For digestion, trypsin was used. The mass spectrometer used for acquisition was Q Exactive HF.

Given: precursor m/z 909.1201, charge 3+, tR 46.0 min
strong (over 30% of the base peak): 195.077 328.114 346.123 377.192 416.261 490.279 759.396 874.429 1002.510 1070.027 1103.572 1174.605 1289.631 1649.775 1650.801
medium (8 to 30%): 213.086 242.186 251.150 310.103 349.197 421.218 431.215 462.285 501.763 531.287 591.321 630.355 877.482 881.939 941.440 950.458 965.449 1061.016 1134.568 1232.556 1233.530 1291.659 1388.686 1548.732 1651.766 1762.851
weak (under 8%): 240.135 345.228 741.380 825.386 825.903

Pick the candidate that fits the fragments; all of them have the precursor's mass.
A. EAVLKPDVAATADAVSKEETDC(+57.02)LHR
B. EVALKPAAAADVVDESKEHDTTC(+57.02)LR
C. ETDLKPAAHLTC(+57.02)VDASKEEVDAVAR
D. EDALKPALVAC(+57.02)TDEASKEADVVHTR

ETDLKPAAHLTC(+57.02)VDASKEEVDAVAR (C). Matches (b and y ions) = 0 for A, 0 for B, 17 for C and 0 for D.

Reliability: 0.99
Peaks accounted for: y3 +VAR (345.228), y4 +A (416.261), y5 +D (531.287), y6 +V (630.355), y7 +E (759.396), y10 +SKE (1103.572), y11 +A (1174.605), y12 +D (1289.631), y13 +V (1388.686), y14 +C(+57.02) (1548.732), y15 +T (1649.775), y15²⁺ (825.386), y16 +L (1762.851), y16²⁺ (881.939), y17²⁺ +H (950.458), y20²⁺ +PAA (1070.027), b3 +ETD (346.123), y7-H2O (741.380), y20-H2O²⁺ (1061.016), b2-H2O (213.086), b3-H2O (328.114), int. PAA (240.135), int. LK (242.186), int. HL (251.150), int. PAAH (377.192), int. PAAHL (490.279), int. PAAHLT (591.321)